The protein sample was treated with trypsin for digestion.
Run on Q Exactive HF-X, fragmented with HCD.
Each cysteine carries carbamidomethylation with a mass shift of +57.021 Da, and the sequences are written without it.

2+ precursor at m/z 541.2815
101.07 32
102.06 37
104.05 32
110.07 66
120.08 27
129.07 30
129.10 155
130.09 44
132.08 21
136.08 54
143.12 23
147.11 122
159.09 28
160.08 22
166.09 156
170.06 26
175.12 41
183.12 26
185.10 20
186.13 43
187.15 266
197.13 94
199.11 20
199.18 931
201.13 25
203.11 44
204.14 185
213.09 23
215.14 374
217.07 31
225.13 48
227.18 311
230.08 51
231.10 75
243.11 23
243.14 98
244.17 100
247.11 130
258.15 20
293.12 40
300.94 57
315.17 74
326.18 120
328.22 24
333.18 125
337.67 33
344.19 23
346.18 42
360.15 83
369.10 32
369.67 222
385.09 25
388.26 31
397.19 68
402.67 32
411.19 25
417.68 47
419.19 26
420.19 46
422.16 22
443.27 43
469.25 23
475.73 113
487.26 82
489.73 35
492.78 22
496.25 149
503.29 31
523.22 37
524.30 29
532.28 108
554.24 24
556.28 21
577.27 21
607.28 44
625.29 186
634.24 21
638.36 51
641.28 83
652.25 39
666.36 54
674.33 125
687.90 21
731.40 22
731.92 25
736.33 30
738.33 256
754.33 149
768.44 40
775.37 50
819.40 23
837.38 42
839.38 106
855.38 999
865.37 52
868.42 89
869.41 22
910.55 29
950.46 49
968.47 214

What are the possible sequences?
ILTEEYEGK (near certain, 99%)

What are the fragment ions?
102.06 imm. E; 129.10 y(1)-H2O; 130.09 y(1)-NH3; 136.08 imm. Y; 147.11 y(1); 186.13 y(2)-H2O; 187.15 LT-CO internal; 197.13 LT-H2O internal; 199.18 a(2); 203.11 TE-CO internal; 204.14 y(2); 213.09 TE-H2O internal; 215.14 LT internal; 227.18 b(2); 231.10 TE internal; 293.12 EY internal; 315.17 y(3)-H2O; 326.18 LTE-H2O internal; 328.22 b(3); 333.18 y(3); 344.19 LTE internal; 360.15 TEE internal; 419.19 y(7)-H2O++; 422.16 EEY internal; 475.73 y(8)-H2O++; 496.25 y(4); 532.28 p-H2O++; 607.28 y(5)-H2O; 625.29 y(5); 754.33 y(6); 837.38 y(7)-H2O; 855.38 y(7); 950.46 y(8)-H2O; 968.47 y(8)

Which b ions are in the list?
b2 and b3.

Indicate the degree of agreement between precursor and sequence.
Since the calculated m/z is 541.2742, the error works out to +13.4 ppm.